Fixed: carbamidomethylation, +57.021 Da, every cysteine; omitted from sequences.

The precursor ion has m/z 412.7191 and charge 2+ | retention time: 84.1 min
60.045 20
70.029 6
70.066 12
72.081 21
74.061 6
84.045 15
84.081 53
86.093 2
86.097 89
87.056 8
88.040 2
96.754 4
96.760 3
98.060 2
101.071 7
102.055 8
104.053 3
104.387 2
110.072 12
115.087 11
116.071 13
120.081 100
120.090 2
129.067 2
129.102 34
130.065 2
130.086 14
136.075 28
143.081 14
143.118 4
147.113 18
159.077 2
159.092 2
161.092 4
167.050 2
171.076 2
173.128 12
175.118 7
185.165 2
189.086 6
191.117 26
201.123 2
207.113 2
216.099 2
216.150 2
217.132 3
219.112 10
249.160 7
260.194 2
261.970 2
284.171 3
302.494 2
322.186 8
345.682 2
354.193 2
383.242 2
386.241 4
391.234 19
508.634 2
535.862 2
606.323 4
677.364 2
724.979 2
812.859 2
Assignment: FASQPFK
Probability: 85%
Could also be: -
Modified residues: none | Calculated monoisotopic mass: 823.4228 Da | Error: +1.0 ppm | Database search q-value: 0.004 | Residues the ladder does not order: S3-Q4, P5-F6
Ion assignments:
60.045 20 imm S
70.029 6 n/a
70.066 12 imm P
72.081 21 n/a
74.061 6 n/a
84.045 15 imm Q-NH3
84.081 53 imm K-NH3
86.093 2 n/a
86.097 89 n/a
87.056 8 n/a
88.040 2 n/a
96.754 4 n/a
96.760 3 n/a
98.060 2 n/a
101.071 7 imm Q
102.055 8 n/a
104.053 3 n/a
104.387 2 n/a
110.072 12 n/a
115.087 11 n/a
116.071 13 n/a
120.081 100 imm F
120.090 2 n/a
129.067 2 n/a
129.102 34 y1-H2O
130.065 2 n/a
130.086 14 y1-NH3
136.075 28 n/a
143.081 14 n/a
143.118 4 n/a
147.113 18 y1
159.077 2 n/a
159.092 2 n/a
161.092 4 n/a
167.050 2 n/a
171.076 2 n/a
173.128 12 n/a
175.118 7 n/a
185.165 2 n/a
189.086 6 n/a
191.117 26 a2
201.123 2 n/a
207.113 2 n/a
216.099 2 n/a
216.150 2 n/a
217.132 3 n/a
219.112 10 b2
249.160 7 n/a
260.194 2 n/a
261.970 2 n/a
284.171 3 n/a
302.494 2 n/a
322.186 8 n/a
345.682 2 n/a
354.193 2 n/a
383.242 2 n/a
386.241 4 n/a
391.234 19 y3
508.634 2 n/a
535.862 2 n/a
606.323 4 y5
677.364 2 y6
724.979 2 n/a
812.859 2 n/a

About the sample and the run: Sampled organism(s): Trichoplax sp. H2. Conditions of this sample: material: whole animals. The sample was digested using trypsin. Tandem mass spectra were obtained on Q Exactive by means of HCD fragmentation.